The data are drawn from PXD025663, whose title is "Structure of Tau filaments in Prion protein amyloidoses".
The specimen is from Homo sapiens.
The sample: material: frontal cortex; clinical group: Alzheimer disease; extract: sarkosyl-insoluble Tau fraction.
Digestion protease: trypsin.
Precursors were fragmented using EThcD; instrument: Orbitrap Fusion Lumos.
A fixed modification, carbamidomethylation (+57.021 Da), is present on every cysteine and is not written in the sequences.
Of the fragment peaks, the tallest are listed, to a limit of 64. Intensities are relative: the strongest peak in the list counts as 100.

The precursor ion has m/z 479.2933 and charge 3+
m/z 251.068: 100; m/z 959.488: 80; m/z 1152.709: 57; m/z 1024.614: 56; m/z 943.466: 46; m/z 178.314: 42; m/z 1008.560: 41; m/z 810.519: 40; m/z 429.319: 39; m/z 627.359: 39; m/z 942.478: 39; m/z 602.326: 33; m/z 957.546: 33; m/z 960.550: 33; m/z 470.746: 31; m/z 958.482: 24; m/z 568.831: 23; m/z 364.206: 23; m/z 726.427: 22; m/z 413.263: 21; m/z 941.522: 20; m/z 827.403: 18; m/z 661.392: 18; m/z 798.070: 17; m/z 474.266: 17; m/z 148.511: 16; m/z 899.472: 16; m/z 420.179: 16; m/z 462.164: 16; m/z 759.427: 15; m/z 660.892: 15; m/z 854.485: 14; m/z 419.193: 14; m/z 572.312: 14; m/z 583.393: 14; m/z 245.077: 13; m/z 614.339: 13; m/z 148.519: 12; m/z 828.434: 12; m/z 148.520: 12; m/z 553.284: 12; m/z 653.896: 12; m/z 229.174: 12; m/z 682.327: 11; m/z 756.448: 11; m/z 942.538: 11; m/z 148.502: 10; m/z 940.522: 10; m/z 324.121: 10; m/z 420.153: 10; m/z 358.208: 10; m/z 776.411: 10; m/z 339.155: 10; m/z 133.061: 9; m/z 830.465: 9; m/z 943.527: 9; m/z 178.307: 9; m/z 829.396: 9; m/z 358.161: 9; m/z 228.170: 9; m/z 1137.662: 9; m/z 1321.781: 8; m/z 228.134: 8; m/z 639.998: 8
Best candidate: VALKGPQVDVKGPK
Assignment confidence: high, 99%
Runners-up: none found
PTMs: none | Chemical formula: C65H114N18O18 | Monoisotopic mass: 1434.8558 Da | Precursor mass error: +1.5 ppm | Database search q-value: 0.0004 | Source protein: Protein AHNAK2 (AHNAK2, Q8IVF2) | Species: Homo sapiens
Identified fragments:
m/z 251.068: 100 (none); m/z 959.488: 80 (none); m/z 1152.709: 57 (c11); m/z 1024.614: 56 (c10); m/z 943.466: 46 (none); m/z 178.314: 42 (none); m/z 1008.560: 41 (z10); m/z 810.519: 40 (c8); m/z 429.319: 39 (c4); m/z 627.359: 39 (z6); m/z 942.478: 39 (none); m/z 602.326: 33 (none); m/z 957.546: 33 (none); m/z 960.550: 33 (none); m/z 470.746: 31 (none); m/z 958.482: 24 (none); m/z 568.831: 23 (z11^2); m/z 364.206: 23 (none); m/z 726.427: 22 (z7); m/z 413.263: 21 (z4); m/z 941.522: 20 (none); m/z 827.403: 18 (none); m/z 661.392: 18 (z13^2+i); m/z 798.070: 17 (none); m/z 474.266: 17 (none); m/z 148.511: 16 (none); m/z 899.472: 16 (none); m/z 420.179: 16 (none); m/z 462.164: 16 (none); m/z 759.427: 15 (none); m/z 660.892: 15 (z13^2); m/z 854.485: 14 (z8); m/z 419.193: 14 (none); m/z 572.312: 14 (none); m/z 583.393: 14 (c6); m/z 245.077: 13 (none); m/z 614.339: 13 (none); m/z 148.519: 12 (none); m/z 828.434: 12 (none); m/z 148.520: 12 (none); m/z 553.284: 12 (none); m/z 653.896: 12 (c13^2); m/z 229.174: 12 (none); m/z 682.327: 11 (none); m/z 756.448: 11 (none); m/z 942.538: 11 (none); m/z 148.502: 10 (none); m/z 940.522: 10 (none); m/z 324.121: 10 (none); m/z 420.153: 10 (none); m/z 358.208: 10 (none); m/z 776.411: 10 (none); m/z 339.155: 10 (none); m/z 133.061: 9 (none); m/z 830.465: 9 (none); m/z 943.527: 9 (none); m/z 178.307: 9 (none); m/z 829.396: 9 (none); m/z 358.161: 9 (none); m/z 228.170: 9 (none); m/z 1137.662: 9 (z11+1); m/z 1321.781: 8 (z13+1); m/z 228.134: 8 (none); m/z 639.998: 8 (none)